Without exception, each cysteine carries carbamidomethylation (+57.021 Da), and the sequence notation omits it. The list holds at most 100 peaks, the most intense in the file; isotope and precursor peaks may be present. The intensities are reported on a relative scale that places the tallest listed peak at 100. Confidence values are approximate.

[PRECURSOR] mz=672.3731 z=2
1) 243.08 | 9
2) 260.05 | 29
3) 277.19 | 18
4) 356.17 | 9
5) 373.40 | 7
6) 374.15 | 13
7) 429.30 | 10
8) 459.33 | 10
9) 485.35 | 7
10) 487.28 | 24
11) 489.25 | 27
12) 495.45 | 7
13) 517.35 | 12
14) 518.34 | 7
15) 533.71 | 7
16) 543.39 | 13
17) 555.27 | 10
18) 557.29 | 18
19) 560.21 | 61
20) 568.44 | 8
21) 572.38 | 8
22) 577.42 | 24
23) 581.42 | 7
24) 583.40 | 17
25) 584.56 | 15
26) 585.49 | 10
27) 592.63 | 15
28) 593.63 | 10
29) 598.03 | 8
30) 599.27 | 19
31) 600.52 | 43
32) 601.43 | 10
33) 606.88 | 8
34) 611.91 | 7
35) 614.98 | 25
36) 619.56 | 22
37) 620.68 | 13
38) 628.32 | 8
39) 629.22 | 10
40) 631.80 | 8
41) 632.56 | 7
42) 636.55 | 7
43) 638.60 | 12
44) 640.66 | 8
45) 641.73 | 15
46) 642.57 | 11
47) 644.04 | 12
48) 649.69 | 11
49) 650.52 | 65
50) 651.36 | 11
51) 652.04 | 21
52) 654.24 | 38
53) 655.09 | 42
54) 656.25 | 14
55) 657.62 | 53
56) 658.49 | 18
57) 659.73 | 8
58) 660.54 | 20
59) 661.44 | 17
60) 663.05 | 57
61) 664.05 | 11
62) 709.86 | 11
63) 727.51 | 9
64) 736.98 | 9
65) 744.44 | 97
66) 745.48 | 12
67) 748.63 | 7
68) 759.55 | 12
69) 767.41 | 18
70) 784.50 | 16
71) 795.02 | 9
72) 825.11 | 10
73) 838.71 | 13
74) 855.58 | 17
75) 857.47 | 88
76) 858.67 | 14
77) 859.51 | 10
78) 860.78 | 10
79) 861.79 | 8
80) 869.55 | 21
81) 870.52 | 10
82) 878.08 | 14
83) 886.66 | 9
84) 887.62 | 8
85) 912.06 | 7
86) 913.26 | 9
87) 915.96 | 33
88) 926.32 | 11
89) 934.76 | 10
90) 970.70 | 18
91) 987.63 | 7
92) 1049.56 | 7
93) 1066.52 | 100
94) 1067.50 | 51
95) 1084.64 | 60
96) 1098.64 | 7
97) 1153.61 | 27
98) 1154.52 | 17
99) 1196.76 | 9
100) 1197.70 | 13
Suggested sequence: MQNLLAIANEVK (confidence 0.99)
Chemical formula: C58H102N16O18S | Precursor mass error: +2.8 ppm | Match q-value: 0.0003 | Protein's organism: Bacillus subtilis | Precursor neutral mass: 1342.732 Da
What each peak is: 744.44 y7, 857.47 y8, 560.21 y5, 1084.64 y10, 663.05 precursor-H2O^2+, 260.05 b2, 489.25 y4, 487.28 b4, 767.41 b7-NH3, 970.70 y9, 855.58 b8, 784.50 b7, 858.67 y8 iso1, 374.15 b3, 1197.70 b11, 745.48 y7 iso1, 459.33 a4, 429.30 y8^2+, 243.08 b2-NH3, 356.17 b3-H2O, 606.88 y11^2+, 572.38 a5, 598.03 y11-H2O^2+, 1098.64 b10

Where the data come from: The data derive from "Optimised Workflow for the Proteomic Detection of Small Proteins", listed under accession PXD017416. Sample origin: Bacillus subtilis subsp. subtilis str. 168. Sample details: strain: 168 trp+; material: cells; extract: Lys-C digest; method: LTQ Orbitrap Elite, CID. Fragmented using CID. The fragment scans are low resolution (about ±0.5 m/z).